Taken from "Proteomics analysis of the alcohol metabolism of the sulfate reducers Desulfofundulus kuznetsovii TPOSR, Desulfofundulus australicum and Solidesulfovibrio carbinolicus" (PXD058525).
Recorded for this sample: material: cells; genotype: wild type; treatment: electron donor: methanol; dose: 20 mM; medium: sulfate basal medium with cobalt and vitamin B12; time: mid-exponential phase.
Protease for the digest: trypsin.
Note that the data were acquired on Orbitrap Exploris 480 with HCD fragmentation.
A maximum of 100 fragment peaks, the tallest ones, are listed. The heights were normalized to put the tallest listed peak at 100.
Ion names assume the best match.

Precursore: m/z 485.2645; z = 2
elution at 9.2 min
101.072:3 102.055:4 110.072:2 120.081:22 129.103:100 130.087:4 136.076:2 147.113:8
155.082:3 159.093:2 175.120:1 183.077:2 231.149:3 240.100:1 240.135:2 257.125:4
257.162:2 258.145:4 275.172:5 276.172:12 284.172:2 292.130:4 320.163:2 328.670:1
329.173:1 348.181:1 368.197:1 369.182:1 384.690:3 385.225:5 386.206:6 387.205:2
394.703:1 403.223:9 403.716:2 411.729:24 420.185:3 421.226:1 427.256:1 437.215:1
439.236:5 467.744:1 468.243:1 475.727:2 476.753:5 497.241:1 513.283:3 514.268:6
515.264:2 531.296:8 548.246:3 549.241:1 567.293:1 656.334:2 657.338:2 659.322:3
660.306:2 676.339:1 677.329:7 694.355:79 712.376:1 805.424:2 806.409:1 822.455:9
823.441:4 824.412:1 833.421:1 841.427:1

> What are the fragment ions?
m/z 147.113: y1+ +K
m/z 275.172: y2+ +Q
m/z 531.296: y4+ +QQ
m/z 694.355: y5+ +Y
m/z 822.455: y6+ +K
m/z 411.729: y6++
m/z 276.172: b2+ +FK
m/z 439.236: b3+ +Y
m/z 567.293: b4+ +Q
m/z 348.181: b5++ +Q
m/z 129.103: y1-H2O+
m/z 130.087: y1-NH3+
m/z 257.162: y2-H2O+
m/z 258.145: y2-NH3+
m/z 386.206: y3-NH3+
m/z 513.283: y4-H2O+
m/z 514.268: y4-NH3+
m/z 805.424: y6-NH3+
m/z 421.226: b3-H2O+
m/z 476.753: precursor-NH3++
m/z 257.125: int QQ
m/z 292.130: int YQ
m/z 548.246: int YQQQ
m/z 101.072: imm. Q
m/z 120.081: imm. F
m/z 136.076: imm. Y

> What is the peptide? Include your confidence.
#1 FKYQQQK (99%)

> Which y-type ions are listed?
y1, y2, y4, y5 and y6.

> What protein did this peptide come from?
Translation initiation factor IF-3 (infC, A0A4P6HPB4, Solidesulfovibrio carbinolicus), residues 74 to 80.